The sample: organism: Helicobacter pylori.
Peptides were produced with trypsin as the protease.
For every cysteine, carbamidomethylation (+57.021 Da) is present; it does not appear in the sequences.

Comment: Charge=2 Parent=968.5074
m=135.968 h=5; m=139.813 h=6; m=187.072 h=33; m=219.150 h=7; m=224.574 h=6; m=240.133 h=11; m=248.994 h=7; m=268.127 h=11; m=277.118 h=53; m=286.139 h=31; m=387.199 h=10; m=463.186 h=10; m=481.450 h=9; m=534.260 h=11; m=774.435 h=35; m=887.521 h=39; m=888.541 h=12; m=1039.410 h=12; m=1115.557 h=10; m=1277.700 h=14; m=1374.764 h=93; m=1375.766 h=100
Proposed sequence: EGVFEPSGFVLGQSELLK
P(correct): 90%
Close rivals: none close
Modifications: none; Monoisotopic mass: 1934.9989 Da; Precursor error: +0.7 ppm; Intensity explained: 78%; Bonds covered: 6 of 17; Neutral mass: 1935.000 Da; Residues whose order the peaks leave open: E1-G2, F4-E5, S7-V10, G12-K18
Identified fragments: 774.435 [y7+], 887.521 [y8+], 1277.700 [y12+], 1374.764 [y13+], 187.072 [b2+], 286.139 [b3+], 268.127 [b3-H2O+], 277.118 [FE internal], 1375.766 [y13+ isotope]